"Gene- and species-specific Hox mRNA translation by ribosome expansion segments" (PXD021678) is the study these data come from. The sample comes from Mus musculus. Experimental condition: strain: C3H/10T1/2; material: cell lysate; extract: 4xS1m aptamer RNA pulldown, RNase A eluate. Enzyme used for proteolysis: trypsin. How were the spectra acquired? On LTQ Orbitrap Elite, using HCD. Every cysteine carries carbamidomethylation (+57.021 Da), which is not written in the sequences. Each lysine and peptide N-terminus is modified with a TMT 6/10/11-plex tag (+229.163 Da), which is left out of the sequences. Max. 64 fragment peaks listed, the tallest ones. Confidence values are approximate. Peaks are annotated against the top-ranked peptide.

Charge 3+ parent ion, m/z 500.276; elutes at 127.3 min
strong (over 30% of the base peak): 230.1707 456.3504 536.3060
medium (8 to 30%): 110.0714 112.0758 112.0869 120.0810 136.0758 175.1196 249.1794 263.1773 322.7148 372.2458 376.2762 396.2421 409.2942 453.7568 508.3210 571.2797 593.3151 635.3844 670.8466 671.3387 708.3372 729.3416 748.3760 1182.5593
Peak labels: {"230.1707": "tag ion", "536.3060": "y_2", "593.3151": "b_3", "120.0810": "F immonium", "453.7568": "y_5++", "376.2762": "y_1", "635.3844": "y_3", "112.0869": "R-NH3 immonium", "708.3372": "b_4", "396.2421": "y_4++"}
Best candidate: FTDDRVCK (prob. 99%)
Modifications: only the fixed ones | Theoretical neutral mass: 1497.8015 Da | Protein: Putative RNA-binding protein Luc7-like 1 (Luc7l, Q9CYI4) | Precursor neutral mass: 1497.806 Da | Stretches of unproven order: F1-D3